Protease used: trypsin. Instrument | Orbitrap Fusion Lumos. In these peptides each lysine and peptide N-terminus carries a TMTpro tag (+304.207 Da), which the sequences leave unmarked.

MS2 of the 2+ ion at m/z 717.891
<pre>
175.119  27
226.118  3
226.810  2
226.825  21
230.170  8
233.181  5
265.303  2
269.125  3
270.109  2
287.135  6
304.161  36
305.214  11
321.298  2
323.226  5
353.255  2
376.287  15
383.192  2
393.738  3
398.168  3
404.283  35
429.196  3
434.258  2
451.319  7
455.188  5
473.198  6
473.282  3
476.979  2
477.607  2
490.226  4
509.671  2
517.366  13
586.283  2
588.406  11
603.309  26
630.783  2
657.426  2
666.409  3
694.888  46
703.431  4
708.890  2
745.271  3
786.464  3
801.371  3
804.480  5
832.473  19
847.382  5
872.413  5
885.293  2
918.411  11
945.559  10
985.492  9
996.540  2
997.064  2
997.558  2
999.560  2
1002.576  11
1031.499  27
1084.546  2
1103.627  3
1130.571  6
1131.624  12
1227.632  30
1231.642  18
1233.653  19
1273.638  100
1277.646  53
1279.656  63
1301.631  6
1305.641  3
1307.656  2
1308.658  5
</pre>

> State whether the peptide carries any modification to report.
Yes, specifically formylation on S4.

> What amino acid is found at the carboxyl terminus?
The residue is arginine (R).

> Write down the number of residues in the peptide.
It contains 10 residues.

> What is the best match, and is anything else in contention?
1) VIAS(fo)ELGEER, probability 90%

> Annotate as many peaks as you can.
y1 (175.119) | y2-NH3 (287.135) | y2 (304.161) | intact tag (305.214) | a1 (376.287) | b1 (404.283) | int. IAS(fo)E (429.196) | y4-NH3 (473.198) | y4 (490.226) | b2 (517.366) | y5-NH3 (586.283) | b3 (588.406) | y5 (603.309) | b4 (703.431) | precursor-H2O++ (708.890) | a5 (804.480) | b5 (832.473) | y7 (847.382) | y8 (918.411) | b6 (945.559) | b7 (1002.576) | y9 (1031.499) | a8 (1103.627) | b8 (1131.624)

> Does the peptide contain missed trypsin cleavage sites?
Missed cleavages: none.

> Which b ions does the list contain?
b1, b2, b3, b4, b5, b6, b7 and b8.

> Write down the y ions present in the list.
y1, y2, y4, y5, y7, y8 and y9.

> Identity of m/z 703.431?
That's b4 at m/z 703.431, in other words the first 4 residues (VIAS), charge 1+.